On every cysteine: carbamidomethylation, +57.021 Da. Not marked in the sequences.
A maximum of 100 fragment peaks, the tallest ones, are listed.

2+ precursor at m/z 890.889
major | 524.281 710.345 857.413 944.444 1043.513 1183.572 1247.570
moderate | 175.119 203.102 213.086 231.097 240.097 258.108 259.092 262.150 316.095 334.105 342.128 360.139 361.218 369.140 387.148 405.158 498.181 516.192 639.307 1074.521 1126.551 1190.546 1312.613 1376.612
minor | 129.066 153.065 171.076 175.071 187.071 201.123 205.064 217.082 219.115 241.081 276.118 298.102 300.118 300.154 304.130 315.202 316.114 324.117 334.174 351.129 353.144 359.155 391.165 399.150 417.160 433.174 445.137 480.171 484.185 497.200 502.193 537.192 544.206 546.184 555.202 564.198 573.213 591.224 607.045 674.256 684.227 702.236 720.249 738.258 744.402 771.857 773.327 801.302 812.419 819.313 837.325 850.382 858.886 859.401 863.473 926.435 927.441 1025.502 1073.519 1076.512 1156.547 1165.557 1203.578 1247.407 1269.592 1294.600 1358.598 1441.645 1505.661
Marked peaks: 175.071 -> b2, 175.119 -> y1, 187.071 -> internal-EG, 203.102 -> internal-TE-28, 205.064 -> internal-GM(+15.99), 213.086 -> internal-TE-18, 231.097 -> internal-TE, 241.081 -> internal-EE-18, 258.108 -> b3-18, 259.092 -> internal-EE, 262.150 -> y2, 276.118 -> b3, 298.102 -> internal-EEG-18, 304.130 -> internal-GM(+15.99)V, 316.095 -> internal-EGM(+15.99)-18, 316.114 -> internal-EEG, 334.105 -> internal-EGM(+15.99), 334.174 -> internal-VSF, 342.128 -> internal-TEE-18, 360.139 -> internal-TEE, 361.218 -> y3, 387.148 -> b4-18, 391.165 -> internal-GM(+15.99)VS, 405.158 -> b4, 417.160 -> internal-TEEG, 433.174 -> internal-EGM(+15.99)V, 497.200 -> internal-FADY, 516.192 -> b5-18, 524.281 -> y4, 573.213 -> b6-18, 591.224 -> b6, 639.307 -> y5, 674.256 -> b7-64, 710.345 -> y6, 720.249 -> b7-18, 738.258 -> b7, 773.327 -> b8-64, 819.313 -> b8-18, 837.325 -> b8, 857.413 -> y7, 858.886 -> p-64^2, 926.435 -> y8-18, 944.444 -> y8, 1025.502 -> y9-18, 1043.513 -> y9, 1126.551 -> y10-64, 1183.572 -> y11-64, 1190.546 -> y10, 1247.570 -> y11, 1312.613 -> y12-64, 1358.598 -> y12-18, 1376.612 -> y12, 1505.661 -> y13
Ranked matches:
  SSTEEGM(+15.99)VSFADYVSR | 99%
Modifications: oxidation on M7 | Chemical formula: C74H113N19O30S | Calculated mass: 1779.7621 Da | Bond coverage: 14 of 15 | Stretches of unproven order: none

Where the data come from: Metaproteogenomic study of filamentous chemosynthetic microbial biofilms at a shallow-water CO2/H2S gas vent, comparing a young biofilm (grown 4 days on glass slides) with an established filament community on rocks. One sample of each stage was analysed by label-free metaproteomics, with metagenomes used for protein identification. Experimental condition: organism: microbial mat metagenome (Epsilon- and Gammaproteobacteria); material: filamentous microbial biofilm; setting: shallow-water marine gas vent, about 3 m depth; extract: total protein, Laemmli buffer and urea, in-gel trypsin digest; method: label-free nanoLC-MS/MS, C18, Q Exactive HF, data-dependent acquisition. Enzyme used for proteolysis: trypsin.